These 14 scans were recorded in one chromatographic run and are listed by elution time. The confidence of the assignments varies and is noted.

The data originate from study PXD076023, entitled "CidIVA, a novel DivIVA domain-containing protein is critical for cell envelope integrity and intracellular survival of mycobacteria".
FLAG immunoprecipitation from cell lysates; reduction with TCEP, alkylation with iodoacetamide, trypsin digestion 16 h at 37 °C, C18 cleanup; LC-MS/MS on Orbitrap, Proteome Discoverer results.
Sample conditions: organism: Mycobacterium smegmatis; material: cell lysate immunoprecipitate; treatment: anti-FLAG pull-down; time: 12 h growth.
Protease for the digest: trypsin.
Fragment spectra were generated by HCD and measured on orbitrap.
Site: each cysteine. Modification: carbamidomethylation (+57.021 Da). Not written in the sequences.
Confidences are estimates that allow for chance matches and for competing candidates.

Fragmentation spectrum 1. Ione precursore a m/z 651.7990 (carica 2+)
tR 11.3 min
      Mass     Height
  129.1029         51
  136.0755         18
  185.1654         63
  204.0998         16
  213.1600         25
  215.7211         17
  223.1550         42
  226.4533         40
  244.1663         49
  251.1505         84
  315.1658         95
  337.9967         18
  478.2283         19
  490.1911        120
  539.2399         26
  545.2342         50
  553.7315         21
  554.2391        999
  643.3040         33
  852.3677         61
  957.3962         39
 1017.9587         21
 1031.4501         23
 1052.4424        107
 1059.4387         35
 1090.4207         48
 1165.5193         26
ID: HLAEPTDDSAPK and a sodium ion in place of a proton (+21.982 Da), position not fixed by the fragments
Posterior probability: 0.40
Alternative assignments: none found
Peak identities: 244.1663 = y2, 539.2399 = y5, 852.3677 = y8, 1052.4424 = y10, 1165.5193 = y11, 251.1505 = b2, 1059.4387 = b10, 129.1029 = y1-H2O, 223.1550 = a2

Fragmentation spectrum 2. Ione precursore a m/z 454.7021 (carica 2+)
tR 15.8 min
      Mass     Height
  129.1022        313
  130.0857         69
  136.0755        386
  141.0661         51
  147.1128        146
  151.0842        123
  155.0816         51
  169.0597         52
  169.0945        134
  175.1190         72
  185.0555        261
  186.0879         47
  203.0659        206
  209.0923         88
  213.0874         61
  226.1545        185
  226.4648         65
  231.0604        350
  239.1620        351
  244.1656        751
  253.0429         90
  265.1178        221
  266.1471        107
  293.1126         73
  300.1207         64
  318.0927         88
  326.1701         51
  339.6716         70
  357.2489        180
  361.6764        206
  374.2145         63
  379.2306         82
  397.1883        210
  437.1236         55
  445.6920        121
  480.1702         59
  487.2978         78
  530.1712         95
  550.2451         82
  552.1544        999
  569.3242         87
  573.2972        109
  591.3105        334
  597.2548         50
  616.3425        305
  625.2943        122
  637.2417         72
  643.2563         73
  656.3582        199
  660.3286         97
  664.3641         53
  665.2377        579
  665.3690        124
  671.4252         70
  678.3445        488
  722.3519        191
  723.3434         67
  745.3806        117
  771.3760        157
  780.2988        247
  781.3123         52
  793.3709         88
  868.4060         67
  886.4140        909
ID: none found

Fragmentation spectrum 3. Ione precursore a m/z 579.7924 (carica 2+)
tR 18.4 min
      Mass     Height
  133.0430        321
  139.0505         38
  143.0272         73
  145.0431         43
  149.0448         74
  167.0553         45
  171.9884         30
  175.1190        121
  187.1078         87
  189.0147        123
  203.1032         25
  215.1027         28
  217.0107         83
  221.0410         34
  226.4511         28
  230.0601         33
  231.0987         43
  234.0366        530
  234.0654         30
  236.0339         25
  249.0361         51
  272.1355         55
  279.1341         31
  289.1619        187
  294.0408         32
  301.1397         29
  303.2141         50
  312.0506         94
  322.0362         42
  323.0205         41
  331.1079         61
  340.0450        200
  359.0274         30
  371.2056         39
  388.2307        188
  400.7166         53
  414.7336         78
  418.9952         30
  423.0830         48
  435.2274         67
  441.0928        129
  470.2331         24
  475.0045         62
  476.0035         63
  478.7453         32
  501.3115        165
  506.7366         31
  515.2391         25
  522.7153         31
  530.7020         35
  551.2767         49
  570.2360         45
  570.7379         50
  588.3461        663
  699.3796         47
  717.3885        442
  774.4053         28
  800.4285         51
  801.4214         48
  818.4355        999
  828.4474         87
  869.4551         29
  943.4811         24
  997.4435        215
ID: DVDPAELDKR isolated at M+1
Posterior probability: 0.30
Alternative assignments: none found
Peak identities: 175.1190 = y1, 303.2141 = y2, 414.7336 = y7++, 943.4811 = y8, 215.1027 = b2, 187.1078 = a2

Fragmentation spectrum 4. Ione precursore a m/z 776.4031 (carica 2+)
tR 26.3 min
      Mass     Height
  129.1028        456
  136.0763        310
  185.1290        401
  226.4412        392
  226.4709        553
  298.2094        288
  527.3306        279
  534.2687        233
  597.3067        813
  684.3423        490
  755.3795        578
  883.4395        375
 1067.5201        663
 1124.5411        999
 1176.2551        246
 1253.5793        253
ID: ALLEGPSGAASPGGPGGR isolated at M+1
Posterior probability: 0.90
Alternative assignments: none found
Modifications: none | Formula: C65H107N21O23
Peak identities: 597.3067 = y7, 684.3423 = y8, 755.3795 = y9, 883.4395 = y11, 1067.5201 = y13, 534.2687 = y13++, 1124.5411 = y14, 1253.5793 = y15, 185.1290 = b2, 298.2094 = b3

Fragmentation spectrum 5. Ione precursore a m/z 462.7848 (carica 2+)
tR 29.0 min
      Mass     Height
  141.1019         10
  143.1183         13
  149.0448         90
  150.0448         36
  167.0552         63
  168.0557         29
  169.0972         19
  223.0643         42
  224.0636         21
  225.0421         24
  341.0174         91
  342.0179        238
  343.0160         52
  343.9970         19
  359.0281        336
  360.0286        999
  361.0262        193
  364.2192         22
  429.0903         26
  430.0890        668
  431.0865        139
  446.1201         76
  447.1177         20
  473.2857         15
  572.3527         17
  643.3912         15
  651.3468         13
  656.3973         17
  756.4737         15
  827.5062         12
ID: PAIAVNLAR
Posterior probability: 0.90
Alternative assignments: none found
Modifications: none | Formula: C41H73N13O11 | Mass error: -0.2 ppm
Peak identities: 473.2857 = y4, 572.3527 = y5, 643.3912 = y6, 756.4737 = y7, 827.5062 = y8, 169.0972 = b2, 141.1019 = a2

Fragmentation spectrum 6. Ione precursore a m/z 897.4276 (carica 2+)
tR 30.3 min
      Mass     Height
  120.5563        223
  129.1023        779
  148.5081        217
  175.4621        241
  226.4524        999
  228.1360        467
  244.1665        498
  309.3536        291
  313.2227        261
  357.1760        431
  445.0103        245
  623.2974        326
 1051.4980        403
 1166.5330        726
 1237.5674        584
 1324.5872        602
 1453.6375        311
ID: IGGLESAN[Deamidated]GSGNISYEPK
Posterior probability: 0.90
Alternative assignments: none found
Modifications: deamidation on N8 | Formula: C76H120N20O30 | Mass error: -4.1 ppm
Peak identities: 244.1665 = y2, 623.2974 = y5, 1051.4980 = y10, 1166.5330 = y11, 1237.5674 = y12, 1324.5872 = y13, 1453.6375 = y14, 228.1360 = b3, 129.1023 = y1-H2O, 357.1760 = internal GGLE

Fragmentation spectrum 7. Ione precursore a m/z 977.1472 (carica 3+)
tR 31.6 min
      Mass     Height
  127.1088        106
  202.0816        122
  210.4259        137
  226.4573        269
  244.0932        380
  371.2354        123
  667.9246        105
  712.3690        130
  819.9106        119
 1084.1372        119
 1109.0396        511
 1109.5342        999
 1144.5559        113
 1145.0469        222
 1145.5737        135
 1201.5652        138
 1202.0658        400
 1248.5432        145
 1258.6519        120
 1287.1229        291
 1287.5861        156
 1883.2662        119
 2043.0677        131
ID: DQLGLNAPSSETESEGGDTAAAGATVKPVR isolated at M+1
Posterior probability: 0.55
Alternative assignments: none found
Peak identities: 371.2354 = y3, 1109.0396 = y23++, 1144.5559 = y24++, 1201.5652 = y25++, 244.0932 = b2, 712.3690 = b7, 1109.5342 = y23++ iso1, 1202.0658 = y25++ iso1

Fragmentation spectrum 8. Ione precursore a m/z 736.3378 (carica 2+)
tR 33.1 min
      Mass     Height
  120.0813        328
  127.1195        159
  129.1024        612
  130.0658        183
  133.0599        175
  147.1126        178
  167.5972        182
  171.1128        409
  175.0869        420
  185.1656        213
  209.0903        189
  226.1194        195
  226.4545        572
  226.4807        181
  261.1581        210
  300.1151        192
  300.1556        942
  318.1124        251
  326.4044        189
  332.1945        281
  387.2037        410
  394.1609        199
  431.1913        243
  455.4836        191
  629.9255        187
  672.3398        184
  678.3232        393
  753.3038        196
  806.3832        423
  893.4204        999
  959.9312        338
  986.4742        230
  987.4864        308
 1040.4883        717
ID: LGEMFSGAGSAMAGGK isolated at M+1
Posterior probability: 0.99
Alternative assignments: none found
Modifications: none | Formula: C61H99N17O21S2
Peak identities: 147.1126 = y1, 261.1581 = y3, 332.1945 = y4, 678.3232 = y8, 806.3832 = y10, 893.4204 = y11, 1040.4883 = y12, 171.1128 = b2, 300.1556 = b3, 431.1913 = b4, 129.1024 = y1-H2O, 318.1124 = internal GEM, 120.0813 = F immonium

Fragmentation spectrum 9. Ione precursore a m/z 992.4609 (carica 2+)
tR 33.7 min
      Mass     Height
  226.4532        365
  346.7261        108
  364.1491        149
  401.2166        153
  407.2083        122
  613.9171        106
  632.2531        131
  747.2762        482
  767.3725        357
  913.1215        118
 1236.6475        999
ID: TDFMHDPPDADRLPEVK isolated at M+1
Posterior probability: 0.60
Alternative assignments: none found
Peak identities: 1236.6475 = y11, 364.1491 = b3, 632.2531 = b5, 747.2762 = b6

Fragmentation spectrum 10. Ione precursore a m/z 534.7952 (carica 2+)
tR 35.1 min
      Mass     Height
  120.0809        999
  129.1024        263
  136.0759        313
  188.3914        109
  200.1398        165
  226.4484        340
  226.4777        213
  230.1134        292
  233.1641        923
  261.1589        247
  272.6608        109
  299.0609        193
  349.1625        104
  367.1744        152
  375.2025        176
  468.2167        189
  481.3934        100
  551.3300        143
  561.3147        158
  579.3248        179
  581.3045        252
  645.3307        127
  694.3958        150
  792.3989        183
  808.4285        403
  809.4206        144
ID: LFNATRYAL
Posterior probability: 0.25
Alternative assignments: none found
Peak identities: 694.3958 = y6, 808.4285 = y7, 261.1589 = b2, 375.2025 = b3, 233.1641 = a2, 120.0809 = F immonium, 136.0759 = Y immonium

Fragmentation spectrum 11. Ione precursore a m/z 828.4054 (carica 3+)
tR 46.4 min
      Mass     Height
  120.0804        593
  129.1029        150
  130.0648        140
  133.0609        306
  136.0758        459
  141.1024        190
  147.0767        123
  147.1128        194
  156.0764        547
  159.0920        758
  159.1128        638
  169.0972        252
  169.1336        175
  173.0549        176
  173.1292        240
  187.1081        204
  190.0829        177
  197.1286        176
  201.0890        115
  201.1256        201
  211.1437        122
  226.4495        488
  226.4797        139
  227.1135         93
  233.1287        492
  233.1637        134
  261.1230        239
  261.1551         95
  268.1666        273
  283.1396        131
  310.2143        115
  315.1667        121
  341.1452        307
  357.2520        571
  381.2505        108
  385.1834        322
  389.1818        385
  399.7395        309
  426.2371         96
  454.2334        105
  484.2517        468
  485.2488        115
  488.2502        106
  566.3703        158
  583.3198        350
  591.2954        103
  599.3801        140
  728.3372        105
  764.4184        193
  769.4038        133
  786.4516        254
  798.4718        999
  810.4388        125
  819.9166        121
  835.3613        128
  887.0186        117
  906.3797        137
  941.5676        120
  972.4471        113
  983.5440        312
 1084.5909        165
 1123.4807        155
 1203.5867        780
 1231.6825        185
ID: FLSQNMMAAEQFTGQPGSTVPLK isolated at M+1
Posterior probability: 0.40
Alternative assignments: FLSQN[Deamidated]MMAAEQFTGQPGSTVPLK 0.30; FLSQNMMAAEQ[Deamidated]FTGQPGSTVPLK 0.10; FLSQ[Deamidated]NMMAAEQFTGQPGSTVPLK 0.05
The extra dalton could be deamidation or an isotope peak.
Peak identities (top candidate): 147.1128 = y1, 357.2520 = y3, 798.4718 = y8, 399.7395 = y8++, 983.5440 = y10, 1084.5909 = y11, 1231.6825 = y12, 261.1551 = b2, 1123.4807 = b10, 129.1029 = y1-H2O, 835.3613 = b7-NH3, 906.3797 = b8-NH3, 233.1637 = a2, 283.1396 = internal GQP, 310.2143 = internal VPL, 120.0804 = F immonium

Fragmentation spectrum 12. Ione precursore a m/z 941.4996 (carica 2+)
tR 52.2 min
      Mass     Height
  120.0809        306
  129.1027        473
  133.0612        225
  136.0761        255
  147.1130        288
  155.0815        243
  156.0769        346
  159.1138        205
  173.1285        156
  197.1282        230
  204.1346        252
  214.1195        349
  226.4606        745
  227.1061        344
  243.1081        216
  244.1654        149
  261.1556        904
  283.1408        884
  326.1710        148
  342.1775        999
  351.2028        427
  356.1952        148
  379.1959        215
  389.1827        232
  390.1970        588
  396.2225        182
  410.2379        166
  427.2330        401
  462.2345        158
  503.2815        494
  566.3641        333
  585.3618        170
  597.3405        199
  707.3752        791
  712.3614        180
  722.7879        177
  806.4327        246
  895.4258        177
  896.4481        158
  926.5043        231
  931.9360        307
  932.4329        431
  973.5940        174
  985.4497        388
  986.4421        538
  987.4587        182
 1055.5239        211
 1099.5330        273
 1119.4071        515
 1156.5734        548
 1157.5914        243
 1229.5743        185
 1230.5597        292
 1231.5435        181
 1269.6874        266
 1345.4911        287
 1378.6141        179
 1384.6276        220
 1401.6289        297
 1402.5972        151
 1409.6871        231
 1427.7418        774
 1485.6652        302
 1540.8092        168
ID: VNQIGTLTETLDAVSLAH
Posterior probability: 0.99
Alternative assignments: none found
Modifications: none | Formula: C81H136N22O29 | Mass error: +0.2 ppm
Peak identities: 156.0769 = y1, 427.2330 = y4, 597.3405 = y6, 712.3614 = y7, 926.5043 = y9, 1055.5239 = y10, 1156.5734 = y11, 1269.6874 = y12, 1427.7418 = y14, 1540.8092 = y15, 214.1195 = b2, 342.1775 = b3, 356.1952 = internal NQI

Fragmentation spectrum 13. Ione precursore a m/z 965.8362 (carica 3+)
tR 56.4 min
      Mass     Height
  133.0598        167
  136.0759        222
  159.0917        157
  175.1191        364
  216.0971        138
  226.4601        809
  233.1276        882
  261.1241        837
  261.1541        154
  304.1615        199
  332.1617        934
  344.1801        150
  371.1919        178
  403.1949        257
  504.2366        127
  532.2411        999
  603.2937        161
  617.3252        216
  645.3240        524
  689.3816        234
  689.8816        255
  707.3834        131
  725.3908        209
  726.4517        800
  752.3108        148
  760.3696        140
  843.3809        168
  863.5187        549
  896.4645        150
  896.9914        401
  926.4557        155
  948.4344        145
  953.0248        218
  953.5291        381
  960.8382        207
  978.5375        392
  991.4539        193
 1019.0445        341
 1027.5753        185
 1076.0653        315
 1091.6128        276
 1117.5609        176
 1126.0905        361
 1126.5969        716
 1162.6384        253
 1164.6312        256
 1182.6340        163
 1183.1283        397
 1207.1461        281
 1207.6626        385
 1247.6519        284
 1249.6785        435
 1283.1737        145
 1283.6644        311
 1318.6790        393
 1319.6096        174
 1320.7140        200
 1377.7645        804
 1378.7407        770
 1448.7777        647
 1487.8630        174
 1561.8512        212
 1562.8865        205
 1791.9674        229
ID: PYAAEITNMLTELAGASALDHPLLVER
Posterior probability: 0.99
Alternative assignments: none found
Modifications: none | Formula: C128H207N33O41S | Mass error: +0.7 ppm
Peak identities: 175.1191 = y1, 304.1615 = y2, 726.4517 = y6, 863.5187 = y7, 978.5375 = y8, 1091.6128 = y9, 1162.6384 = y10, 1249.6785 = y11, 1320.7140 = y12, 1377.7645 = y13, 689.3816 = y13++, 1448.7777 = y14, 1561.8512 = y15, 1791.9674 = y17, 953.0248 = y18++, 1126.0905 = y21++, 1182.6340 = y22++, 261.1241 = b2, 332.1617 = b3, 403.1949 = b4, 532.2411 = b5, 645.3240 = b6, 991.4539 = b9, 1117.5609 = y21-NH3++, 843.3809 = b8-NH3, 233.1276 = a2, 617.3252 = a6, 216.0971 = internal TN, 344.1801 = internal EIT, 371.1919 = internal ELAG, 136.0759 = Y immonium, 689.8816 = y13++ iso1, 953.5291 = y18++ iso1, 1126.5969 = y21++ iso1, 1183.1283 = y22++ iso1

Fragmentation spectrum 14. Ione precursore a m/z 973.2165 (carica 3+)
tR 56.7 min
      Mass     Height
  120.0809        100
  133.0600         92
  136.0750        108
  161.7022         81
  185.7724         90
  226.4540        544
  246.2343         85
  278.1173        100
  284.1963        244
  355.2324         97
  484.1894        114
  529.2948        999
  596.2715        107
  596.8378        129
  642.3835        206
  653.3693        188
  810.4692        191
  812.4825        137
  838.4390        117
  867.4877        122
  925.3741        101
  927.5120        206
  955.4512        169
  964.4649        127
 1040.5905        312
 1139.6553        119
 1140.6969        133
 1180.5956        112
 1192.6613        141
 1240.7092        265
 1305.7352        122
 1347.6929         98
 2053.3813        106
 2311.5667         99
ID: LAVIAGDGIGPEVIAEAVTVLDAVLPGVEK isolated at M+2
Posterior probability: 0.90
Alternative assignments: none found
Modifications: none | Formula: C132H223N31O42
Peak identities: 529.2948 = y5, 642.3835 = y6, 812.4825 = y8, 927.5120 = y9, 1040.5905 = y10, 1139.6553 = y11, 1240.7092 = y12, 284.1963 = b3, 810.4692 = b9, 867.4877 = b10, 1192.6613 = b13, 1305.7352 = b14, 355.2324 = internal AVIA